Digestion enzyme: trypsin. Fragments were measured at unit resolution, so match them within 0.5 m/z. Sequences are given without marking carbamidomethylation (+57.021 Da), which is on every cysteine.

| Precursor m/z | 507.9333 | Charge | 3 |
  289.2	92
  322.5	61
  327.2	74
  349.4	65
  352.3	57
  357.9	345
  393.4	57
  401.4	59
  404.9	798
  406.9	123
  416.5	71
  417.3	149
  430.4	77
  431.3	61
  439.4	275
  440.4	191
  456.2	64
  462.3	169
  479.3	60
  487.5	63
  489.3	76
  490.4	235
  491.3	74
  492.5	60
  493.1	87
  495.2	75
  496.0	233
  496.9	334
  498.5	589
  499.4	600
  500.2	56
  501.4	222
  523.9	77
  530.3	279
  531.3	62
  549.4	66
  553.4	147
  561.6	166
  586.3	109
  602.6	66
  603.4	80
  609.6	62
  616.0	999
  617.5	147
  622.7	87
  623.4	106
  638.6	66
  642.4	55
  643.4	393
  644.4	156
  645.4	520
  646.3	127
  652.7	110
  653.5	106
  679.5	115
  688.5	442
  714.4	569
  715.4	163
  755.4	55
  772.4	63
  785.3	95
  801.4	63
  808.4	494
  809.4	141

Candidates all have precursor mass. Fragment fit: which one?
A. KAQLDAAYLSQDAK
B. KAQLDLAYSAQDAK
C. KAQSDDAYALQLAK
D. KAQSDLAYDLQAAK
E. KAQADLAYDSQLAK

Option D.

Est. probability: 99%
What each peak is: 289.2 -> y3, 357.9 -> b7(2+), 404.9 -> y7(2+), 417.3 -> y4, 439.4 -> b8(2+), 496.9 -> b9(2+) or y9(2+), 530.3 -> y5 or b5, 553.4 -> b10(2+), 617.5 -> b11(2+), 643.4 -> b6, 644.4 -> b6 isotope, 645.4 -> y6, 646.3 -> y6 isotope, 679.5 -> b13-H2O(2+), 688.5 -> b13(2+), 714.4 -> b7, 715.4 -> b7 isotope, 808.4 -> y7, 809.4 -> y7 isotope